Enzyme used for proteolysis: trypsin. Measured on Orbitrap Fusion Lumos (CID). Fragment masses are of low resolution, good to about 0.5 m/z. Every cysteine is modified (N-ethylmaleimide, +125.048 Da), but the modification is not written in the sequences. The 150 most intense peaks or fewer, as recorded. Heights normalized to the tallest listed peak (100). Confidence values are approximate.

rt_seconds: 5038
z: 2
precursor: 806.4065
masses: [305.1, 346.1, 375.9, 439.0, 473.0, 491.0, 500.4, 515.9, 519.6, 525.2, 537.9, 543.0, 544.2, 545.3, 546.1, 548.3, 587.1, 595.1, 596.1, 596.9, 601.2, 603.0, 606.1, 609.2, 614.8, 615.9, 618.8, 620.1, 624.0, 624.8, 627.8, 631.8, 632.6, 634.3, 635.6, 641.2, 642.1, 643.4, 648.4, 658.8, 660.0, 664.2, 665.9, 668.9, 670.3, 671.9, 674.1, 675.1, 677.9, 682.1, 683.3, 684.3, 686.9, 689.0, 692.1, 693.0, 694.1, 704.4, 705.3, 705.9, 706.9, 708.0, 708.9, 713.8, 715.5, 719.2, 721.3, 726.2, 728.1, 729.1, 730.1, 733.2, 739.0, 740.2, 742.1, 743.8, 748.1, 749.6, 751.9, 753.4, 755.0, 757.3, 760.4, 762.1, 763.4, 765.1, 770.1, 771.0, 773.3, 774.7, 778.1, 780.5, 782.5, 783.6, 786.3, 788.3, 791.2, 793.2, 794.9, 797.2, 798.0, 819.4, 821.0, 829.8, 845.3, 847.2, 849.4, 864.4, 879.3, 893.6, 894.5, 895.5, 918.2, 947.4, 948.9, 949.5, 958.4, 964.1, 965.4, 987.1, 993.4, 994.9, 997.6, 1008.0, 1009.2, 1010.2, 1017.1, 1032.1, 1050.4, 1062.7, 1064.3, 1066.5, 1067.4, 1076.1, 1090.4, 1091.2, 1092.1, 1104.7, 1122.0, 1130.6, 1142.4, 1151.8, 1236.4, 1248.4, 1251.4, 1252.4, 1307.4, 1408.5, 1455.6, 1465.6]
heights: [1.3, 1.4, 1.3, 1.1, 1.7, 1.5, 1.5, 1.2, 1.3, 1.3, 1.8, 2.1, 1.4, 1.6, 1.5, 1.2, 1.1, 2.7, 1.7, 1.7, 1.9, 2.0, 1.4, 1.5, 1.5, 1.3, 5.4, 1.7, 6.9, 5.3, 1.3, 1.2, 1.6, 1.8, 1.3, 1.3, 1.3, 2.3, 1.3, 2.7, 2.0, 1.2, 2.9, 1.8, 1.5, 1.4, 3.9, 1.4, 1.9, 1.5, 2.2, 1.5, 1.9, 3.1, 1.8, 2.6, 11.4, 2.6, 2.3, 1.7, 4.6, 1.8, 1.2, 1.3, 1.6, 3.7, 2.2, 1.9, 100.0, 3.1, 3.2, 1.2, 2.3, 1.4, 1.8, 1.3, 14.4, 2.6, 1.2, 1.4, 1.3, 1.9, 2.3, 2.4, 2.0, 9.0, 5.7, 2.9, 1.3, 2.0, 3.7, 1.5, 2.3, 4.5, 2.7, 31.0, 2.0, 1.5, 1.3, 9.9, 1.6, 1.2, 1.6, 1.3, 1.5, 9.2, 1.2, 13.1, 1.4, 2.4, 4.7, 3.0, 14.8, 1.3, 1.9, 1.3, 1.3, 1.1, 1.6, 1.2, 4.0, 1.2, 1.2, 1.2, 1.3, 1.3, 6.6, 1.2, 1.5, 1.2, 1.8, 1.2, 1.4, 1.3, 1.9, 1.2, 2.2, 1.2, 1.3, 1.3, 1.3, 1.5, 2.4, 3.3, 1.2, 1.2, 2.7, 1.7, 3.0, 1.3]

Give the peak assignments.
748.1 -> y7, 847.2 -> y8, 918.2 -> y9, 1455.6 -> y13, 728.1 -> y13 2+, 595.1 -> b5, 694.1 -> b6, 765.1 -> b7, 864.4 -> b8, 993.4 -> b9, 1236.4 -> b11, 1307.4 -> b12, 730.1 -> y7-H2O, 797.2 -> precursor-H2O 2+

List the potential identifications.
GVPCLVAVEQDATGK [99%]

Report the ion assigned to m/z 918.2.
m/z 918.2 is identified as y9, representing the last 9 residues (AVEQDATGK), charge 1+.

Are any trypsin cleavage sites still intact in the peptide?
None present.